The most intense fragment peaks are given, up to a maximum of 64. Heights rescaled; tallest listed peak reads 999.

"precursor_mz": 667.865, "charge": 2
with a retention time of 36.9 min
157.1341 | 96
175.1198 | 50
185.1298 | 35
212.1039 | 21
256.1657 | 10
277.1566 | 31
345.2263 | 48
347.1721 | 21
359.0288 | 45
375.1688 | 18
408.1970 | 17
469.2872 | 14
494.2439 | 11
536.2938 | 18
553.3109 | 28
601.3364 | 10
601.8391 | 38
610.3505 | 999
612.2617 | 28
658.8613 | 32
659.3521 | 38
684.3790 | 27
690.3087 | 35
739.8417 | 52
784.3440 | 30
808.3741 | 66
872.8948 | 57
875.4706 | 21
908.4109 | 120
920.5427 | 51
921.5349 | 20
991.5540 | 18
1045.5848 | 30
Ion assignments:
610.35  y11^2+
920.54  y8-17
175.12  y1
345.23  y3
659.35  parent-17^2+
601.84  y11-17^2+
658.86  parent-18^2+
553.31  y10-17^2+
212.10  internal PN
991.55  y9-17
536.29  internal PNAPR
469.29  y8^2+
601.34  y11-18^2+
Shortlist: {"DPNAPRPLEGLR": 0.90}
Formula: C57H95N19O18 | Monoisotopic mass: 1333.7102 Da | Share of listed intensity explained: 64% | Bonds covered: 4 of 11 | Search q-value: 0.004 | Taxon: Brucella abortus | Order not shown by the fragments: P2-A4, P5-E9, G10-L11

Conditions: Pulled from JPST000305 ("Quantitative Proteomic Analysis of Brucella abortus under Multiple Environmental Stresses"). Sampled organism(s): Brucella abortus. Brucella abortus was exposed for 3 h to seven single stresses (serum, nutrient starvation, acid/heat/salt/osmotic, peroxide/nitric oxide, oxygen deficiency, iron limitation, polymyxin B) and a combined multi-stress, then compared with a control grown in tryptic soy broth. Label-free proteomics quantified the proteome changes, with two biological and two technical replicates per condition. Recorded for this sample: strain: 104-M; material: cells. The protein sample was treated with trypsin for digestion. Recorded on Q Exactive.